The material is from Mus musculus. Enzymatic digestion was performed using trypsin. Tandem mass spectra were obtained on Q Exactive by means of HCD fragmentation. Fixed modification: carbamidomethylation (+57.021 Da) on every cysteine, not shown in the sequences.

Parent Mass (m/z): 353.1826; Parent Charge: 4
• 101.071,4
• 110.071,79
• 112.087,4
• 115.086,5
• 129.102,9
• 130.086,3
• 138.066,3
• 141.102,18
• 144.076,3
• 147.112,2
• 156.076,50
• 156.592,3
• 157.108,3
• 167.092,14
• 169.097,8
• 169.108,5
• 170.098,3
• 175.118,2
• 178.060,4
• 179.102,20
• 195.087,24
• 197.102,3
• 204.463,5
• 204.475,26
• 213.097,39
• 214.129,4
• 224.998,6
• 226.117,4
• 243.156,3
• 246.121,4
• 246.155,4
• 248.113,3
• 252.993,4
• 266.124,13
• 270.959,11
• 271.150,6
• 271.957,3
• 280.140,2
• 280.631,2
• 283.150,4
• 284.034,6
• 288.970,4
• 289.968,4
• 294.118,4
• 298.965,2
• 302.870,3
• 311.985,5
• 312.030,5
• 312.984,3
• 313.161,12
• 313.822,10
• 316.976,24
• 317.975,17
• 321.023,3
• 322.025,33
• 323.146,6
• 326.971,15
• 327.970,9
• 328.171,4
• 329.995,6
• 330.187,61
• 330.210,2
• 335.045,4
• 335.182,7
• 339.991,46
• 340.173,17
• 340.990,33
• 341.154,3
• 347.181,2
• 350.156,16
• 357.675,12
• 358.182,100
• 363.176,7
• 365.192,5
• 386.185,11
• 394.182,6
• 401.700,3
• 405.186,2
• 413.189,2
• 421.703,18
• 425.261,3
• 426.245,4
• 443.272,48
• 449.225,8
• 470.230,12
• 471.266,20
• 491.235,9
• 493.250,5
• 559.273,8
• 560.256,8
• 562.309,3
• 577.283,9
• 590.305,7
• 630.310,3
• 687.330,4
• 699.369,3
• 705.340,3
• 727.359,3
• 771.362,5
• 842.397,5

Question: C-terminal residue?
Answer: That is histidine (H).

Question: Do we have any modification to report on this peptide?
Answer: The answer is no.

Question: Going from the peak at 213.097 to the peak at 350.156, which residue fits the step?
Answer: Gap of 137.059 observed, consistent with residue mass 137.059 for histidine (H).

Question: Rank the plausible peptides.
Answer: RGGSLPAGHQVHGH
Match confidence: 0.99

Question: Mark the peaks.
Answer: imm. Q at 101.071 | imm. H at 110.071 | imm. R-17 at 112.087 | y1-18 at 138.066 | internal PA-28 at 141.102 | y1 at 156.076 | internal PA at 169.097 | y2-18 at 195.087 | b2-17 at 197.102 | y2 at 213.097 | b2 at 214.129 | internal PAG at 226.117 | a3 at 243.156 | internal HQ at 266.124 | b3 at 271.150 | y5-17^2 at 280.631 | y9^3 at 313.822 | internal GHQ at 323.146 | a4 at 330.187 | b4-18 at 340.173 | b4-17 at 341.154 | y3 at 350.156 | y6^2 at 357.675 | b4 at 358.182 | internal PAGH at 363.176 | internal HQV at 365.192 | y7^2 at 386.185 | internal AGHQ at 394.182 | y8-17^2 at 413.189 | y8^2 at 421.703 | a5 at 443.272 | y4 at 449.225 | y9^2 at 470.230 | b5 at 471.266 | internal PAGHQ at 491.235 | y5-17 at 560.256 | y5 at 577.283 | b12-18^2 at 590.305 | y7 at 771.362 | y8 at 842.397

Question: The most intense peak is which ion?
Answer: At m/z 358.182: b4, corresponding to the first 4 residues (RGGS), charge 1+.

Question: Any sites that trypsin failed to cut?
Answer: 1, located after R1.

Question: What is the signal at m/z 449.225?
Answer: Identity of m/z 449.225: y4 - the last 4 residues (VHGH), charge 1+.